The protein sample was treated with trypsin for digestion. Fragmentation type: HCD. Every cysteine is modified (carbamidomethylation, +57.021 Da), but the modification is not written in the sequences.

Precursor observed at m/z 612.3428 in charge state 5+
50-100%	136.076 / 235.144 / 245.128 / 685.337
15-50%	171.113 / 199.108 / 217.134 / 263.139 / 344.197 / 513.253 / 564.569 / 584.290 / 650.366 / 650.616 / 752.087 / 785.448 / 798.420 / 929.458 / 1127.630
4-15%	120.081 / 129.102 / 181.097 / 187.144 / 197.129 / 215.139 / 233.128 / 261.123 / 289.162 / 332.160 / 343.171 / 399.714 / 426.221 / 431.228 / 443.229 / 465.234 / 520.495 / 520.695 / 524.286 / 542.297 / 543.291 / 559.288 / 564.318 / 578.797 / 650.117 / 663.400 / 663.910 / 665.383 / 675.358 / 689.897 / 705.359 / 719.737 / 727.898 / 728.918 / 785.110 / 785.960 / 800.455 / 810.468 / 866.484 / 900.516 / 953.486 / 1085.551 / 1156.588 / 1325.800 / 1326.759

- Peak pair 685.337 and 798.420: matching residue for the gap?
  A gap of 113.083 fits leucine or isoleucine (L/I), residue mass 113.084.

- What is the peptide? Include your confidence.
  YVPTPFVPYAVQKLKAVAGVMITASHNR
Chance of being right: 0.99
Could also be: n/a

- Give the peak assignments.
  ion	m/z
imm(F)	120.081
imm(Y)	136.076
internal AV	171.113
internal PT-H2O	181.097
internal IT-CO	187.144
internal VP	197.129
internal PT	199.108
internal IT	215.139
internal PY-CO	233.128
a2	235.144
b2-H2O	245.128
internal PY	261.123
b2	263.139
y2	289.162
internal PYA	332.160
y6^2+	343.171
internal PFV	344.197
y7^2+	399.714
y3	426.221
internal VPYA	431.228
b4-H2O	443.229
y8^2+	465.234
y4	513.253
internal PTPFV	542.297
internal PYAVQ	559.288
y11^2+	578.797
y5	584.290
y19^3+	665.383
y6	685.337
b6	705.359
y20^3+	719.737
y14^2+	727.898
y21^3+	752.087
y22^3+	785.110
y22^3+ iso1	785.448
y7	798.420
y8	929.458
y10	1085.551
y21^2+	1127.630
y11	1156.588

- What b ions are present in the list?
  b2 and b6.

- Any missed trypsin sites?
  Missed sites: 2, after K13 and K15.

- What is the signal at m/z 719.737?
  At m/z 719.737 the ion is y20^3+, which denotes the last 20 residues (YAVQKLKAVAGVMITASHNR), charge 3+.